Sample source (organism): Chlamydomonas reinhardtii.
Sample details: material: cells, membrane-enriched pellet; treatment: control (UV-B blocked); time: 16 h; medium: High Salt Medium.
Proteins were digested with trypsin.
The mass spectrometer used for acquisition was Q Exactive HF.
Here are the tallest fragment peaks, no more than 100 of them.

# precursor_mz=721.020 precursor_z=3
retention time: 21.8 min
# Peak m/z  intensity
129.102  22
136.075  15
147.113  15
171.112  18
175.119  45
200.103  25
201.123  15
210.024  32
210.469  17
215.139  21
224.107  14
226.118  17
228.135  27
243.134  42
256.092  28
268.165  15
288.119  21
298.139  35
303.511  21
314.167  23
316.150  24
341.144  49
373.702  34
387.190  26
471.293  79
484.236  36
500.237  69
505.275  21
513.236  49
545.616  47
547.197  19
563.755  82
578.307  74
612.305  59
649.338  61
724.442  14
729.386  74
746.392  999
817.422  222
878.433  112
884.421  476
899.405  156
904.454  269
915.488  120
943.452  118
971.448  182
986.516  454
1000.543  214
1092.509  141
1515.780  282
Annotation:
171.11,internal AV
175.12,y1
200.10,internal QA
226.12,internal PAG
288.12,internal SEA
298.14,b3-H2O
316.15,b3
341.14,internal PAGD
373.70,y7 2+
387.19,b4
484.24,b5
578.31,y5
612.31,b7
649.34,y6
746.39,y7
817.42,y8
899.41,b10
904.45,y9
Interpretation: VSEAPAGDTAVASTSAPAGQAFR
Confidence: 99%
Modified residues: none | Theoretical neutral mass: 2160.0447 Da | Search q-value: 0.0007 | Protein's organism: Chlamydomonas reinhardtii | Residues the ladder does not order: V1-E3, A6-G7, D8-A10, V11-T14, G19-F22